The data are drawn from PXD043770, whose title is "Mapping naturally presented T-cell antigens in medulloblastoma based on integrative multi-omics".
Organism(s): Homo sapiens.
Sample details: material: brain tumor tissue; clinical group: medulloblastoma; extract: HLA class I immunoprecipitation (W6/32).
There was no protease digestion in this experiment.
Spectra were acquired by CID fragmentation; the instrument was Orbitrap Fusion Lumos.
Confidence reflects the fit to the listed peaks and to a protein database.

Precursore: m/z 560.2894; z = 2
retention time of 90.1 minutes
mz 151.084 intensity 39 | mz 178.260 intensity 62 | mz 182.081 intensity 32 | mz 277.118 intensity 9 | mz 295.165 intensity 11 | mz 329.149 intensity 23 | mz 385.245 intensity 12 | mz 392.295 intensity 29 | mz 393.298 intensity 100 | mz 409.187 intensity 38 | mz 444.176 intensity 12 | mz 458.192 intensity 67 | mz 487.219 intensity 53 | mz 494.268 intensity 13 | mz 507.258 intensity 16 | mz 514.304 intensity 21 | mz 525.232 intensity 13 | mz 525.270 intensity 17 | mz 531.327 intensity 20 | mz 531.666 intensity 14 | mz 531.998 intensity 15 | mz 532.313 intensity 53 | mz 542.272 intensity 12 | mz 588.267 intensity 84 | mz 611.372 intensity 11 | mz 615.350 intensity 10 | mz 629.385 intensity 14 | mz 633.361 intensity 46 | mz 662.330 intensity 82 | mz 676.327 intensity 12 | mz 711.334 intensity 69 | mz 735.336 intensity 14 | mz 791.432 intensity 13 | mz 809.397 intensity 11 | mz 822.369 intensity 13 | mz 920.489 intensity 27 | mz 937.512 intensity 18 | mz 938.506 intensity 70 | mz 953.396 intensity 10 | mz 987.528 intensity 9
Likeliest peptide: ALLSFTSAFY
Chance of being right: 99%
Modified residues: none; Elemental formula: C55H78N10O15; Error: -0.5 ppm; Share of listed intensity explained: 39%; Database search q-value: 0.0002; Taxon: Homo sapiens; Neutral mass: 1118.564 Da; Order taken from the database: A1-L3, S7-A8
Assignments:
mz 151.084 intensity 39 = unknown | mz 178.260 intensity 62 = unknown | mz 182.081 intensity 32 = y1 | mz 277.118 intensity 9 = unknown | mz 295.165 intensity 11 = unknown | mz 329.149 intensity 23 = y2 | mz 385.245 intensity 12 = b4 | mz 392.295 intensity 29 = unknown | mz 393.298 intensity 100 = unknown | mz 409.187 intensity 38 = unknown | mz 444.176 intensity 12 = unknown | mz 458.192 intensity 67 = unknown | mz 487.219 intensity 53 = y4 | mz 494.268 intensity 13 = unknown | mz 507.258 intensity 16 = unknown | mz 514.304 intensity 21 = b5-H2O | mz 525.232 intensity 13 = unknown | mz 525.270 intensity 17 = unknown | mz 531.327 intensity 20 = unknown | mz 531.666 intensity 14 = unknown | mz 531.998 intensity 15 = unknown | mz 532.313 intensity 53 = b5 | mz 542.272 intensity 12 = unknown | mz 588.267 intensity 84 = y5 | mz 611.372 intensity 11 = unknown | mz 615.350 intensity 10 = b6-H2O | mz 629.385 intensity 14 = unknown | mz 633.361 intensity 46 = b6 | mz 662.330 intensity 82 = unknown | mz 676.327 intensity 12 = unknown | mz 711.334 intensity 69 = unknown | mz 735.336 intensity 14 = y6 | mz 791.432 intensity 13 = b8 | mz 809.397 intensity 11 = unknown | mz 822.369 intensity 13 = y7 | mz 920.489 intensity 27 = b9-H2O | mz 937.512 intensity 18 = unknown | mz 938.506 intensity 70 = b9 | mz 953.396 intensity 10 = unknown | mz 987.528 intensity 9 = unknown
Likely interfering peptide: NFFPGVFEY (2+, m/z 560.26): b3 409.187, y3 458.192, b6 662.330, y6 711.334, b7 809.397